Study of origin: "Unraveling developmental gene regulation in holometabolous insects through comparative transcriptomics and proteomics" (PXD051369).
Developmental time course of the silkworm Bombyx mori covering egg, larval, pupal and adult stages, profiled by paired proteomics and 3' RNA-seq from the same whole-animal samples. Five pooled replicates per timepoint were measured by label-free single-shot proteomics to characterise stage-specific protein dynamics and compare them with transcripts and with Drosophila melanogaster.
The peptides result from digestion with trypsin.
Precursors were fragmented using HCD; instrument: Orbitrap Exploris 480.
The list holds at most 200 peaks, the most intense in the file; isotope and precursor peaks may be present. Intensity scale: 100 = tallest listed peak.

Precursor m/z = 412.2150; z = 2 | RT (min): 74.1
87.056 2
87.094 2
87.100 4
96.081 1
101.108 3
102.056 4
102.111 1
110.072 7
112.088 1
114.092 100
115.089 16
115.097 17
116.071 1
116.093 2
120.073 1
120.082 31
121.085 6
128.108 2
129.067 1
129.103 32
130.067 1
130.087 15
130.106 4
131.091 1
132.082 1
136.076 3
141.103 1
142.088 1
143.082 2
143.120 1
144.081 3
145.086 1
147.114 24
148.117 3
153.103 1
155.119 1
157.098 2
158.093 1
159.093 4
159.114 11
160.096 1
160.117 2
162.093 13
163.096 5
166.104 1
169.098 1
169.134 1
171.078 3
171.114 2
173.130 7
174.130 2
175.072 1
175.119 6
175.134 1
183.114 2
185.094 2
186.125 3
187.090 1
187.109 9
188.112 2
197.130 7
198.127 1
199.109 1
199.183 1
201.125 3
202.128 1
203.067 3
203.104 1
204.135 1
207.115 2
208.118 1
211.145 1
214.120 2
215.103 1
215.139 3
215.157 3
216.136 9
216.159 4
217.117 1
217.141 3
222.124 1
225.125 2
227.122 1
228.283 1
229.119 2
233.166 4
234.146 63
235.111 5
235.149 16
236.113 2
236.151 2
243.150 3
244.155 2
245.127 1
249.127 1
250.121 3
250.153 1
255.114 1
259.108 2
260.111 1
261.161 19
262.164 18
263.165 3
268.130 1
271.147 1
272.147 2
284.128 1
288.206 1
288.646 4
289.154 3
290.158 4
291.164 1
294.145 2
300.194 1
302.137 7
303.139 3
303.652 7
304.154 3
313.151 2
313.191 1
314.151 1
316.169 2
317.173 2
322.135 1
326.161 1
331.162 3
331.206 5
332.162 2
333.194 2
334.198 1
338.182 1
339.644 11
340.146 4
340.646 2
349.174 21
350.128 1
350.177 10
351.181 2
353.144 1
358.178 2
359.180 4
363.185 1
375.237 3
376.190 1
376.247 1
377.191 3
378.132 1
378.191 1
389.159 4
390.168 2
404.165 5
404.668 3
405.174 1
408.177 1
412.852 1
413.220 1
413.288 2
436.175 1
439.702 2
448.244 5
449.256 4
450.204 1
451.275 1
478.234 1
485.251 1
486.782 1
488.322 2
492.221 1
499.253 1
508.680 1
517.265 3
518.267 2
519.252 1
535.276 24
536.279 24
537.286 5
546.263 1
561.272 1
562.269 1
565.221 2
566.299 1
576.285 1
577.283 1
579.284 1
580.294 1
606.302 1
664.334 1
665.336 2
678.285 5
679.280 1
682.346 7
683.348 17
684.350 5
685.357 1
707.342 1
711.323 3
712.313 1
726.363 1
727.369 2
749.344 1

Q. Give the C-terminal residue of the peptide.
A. Lysine, written K.

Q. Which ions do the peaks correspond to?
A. 114.092 [a1+] | 234.146 [y2+] | 129.103 [y1-H2O+] | 120.082 [F immonium] | 535.276 [y5+] | 147.114 [y1+] | 349.174 [y3+] | 261.161 [a2+] | 115.097 [a1+ isotope] | 235.149 [y2+ isotope] | 130.087 [y1-NH3+] | 159.114 [internal SV-CO] | 350.177 [y3+ isotope] | 187.109 [internal SV] | 216.136 [y2-H2O+] | 302.137 [internal SVD] | 682.346 [y6+] | 121.085 [F immonium isotope] | 448.244 [y4+] | 235.111 [internal FS] | 130.106 [y1-H2O+ isotope] | 289.154 [b2+] | 517.265 [y5-H2O+] | 217.141 [y2-H2O+ isotope] | 148.117 [y1+ isotope] | 101.108 [K immonium] | 331.162 [y3-H2O+] | 303.139 [internal SVD isotope] | 203.067 [internal DS] | 358.178 [b3-H2O+] | 207.115 [internal FS-CO] | 236.151 [y2+ 2nd isotope] | 351.181 [y3+ 2nd isotope] | 188.112 [internal SV isotope] | 160.117 [internal SV-CO isotope] | 376.190 [b3+] | 217.117 [y2-NH3+] | 131.091 [y1-NH3+ isotope] | 271.147 [b2-H2O+] | 175.072 [internal DS-CO] | 169.098 [internal SV-H2O] | 664.334 [y6-H2O+] | 215.103 [internal VD] | 284.128 [internal SVD-H2O] | 142.088 [b1+]

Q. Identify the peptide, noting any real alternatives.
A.
1. [Acetyl]-VFSVDSK: 90%

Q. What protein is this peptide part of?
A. Vitellogenin (VG, Q27309), residues 1079 to 1085; number of other genes with the same peptide: 1.

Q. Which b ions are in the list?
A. b1, b2 and b3.